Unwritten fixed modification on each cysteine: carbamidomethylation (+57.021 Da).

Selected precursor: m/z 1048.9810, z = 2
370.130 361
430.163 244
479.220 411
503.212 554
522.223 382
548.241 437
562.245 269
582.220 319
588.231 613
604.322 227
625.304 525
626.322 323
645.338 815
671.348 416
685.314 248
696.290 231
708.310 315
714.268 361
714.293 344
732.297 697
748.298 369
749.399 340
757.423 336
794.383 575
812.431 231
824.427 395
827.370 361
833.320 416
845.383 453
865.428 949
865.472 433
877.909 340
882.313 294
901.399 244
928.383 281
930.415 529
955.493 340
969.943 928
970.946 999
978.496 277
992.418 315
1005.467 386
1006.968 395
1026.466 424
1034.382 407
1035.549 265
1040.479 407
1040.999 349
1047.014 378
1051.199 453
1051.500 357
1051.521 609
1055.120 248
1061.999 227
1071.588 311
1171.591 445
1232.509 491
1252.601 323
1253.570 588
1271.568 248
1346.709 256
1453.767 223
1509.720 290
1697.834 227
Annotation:
  645.338 y5
  865.428 y7 +GY
  978.496 y8 +I
  1035.549 y9 +G
  1252.601 y11 +GC
  1509.720 y14 +GSL
  969.943 y18++
  1005.467 y19++ +A
  588.231 b6
  732.297 b8 +GS
  845.383 b9 +L
  714.293 b8-H2O
  827.370 b9-H2O
  1271.568 b14-H2O
  1040.479 prec-NH3++
Match: SAWGGEGSLGCGIGYGYLHR [0.90]
Formula: C92H133N27O28S
Theoretical neutral mass: 2095.9534 Da
Share of listed intensity explained: 29%
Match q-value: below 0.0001
From protein: Golgi reassembly-stacking protein 2 (GORASP2, Q9H8Y8)
Residues: 182-201
Protein's organism: Homo sapiens
Order not fixed by the main ion series: W3-E6, G7-S8, G10-C11, G14-Y15, G16-R20

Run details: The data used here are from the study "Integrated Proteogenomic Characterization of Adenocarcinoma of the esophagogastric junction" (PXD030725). This sample is of Homo sapiens origin. Experimental condition: material: esophagogastric junction tissue. Proteins were subjected to digestion with trypsin. Note that the instrument was autoflex.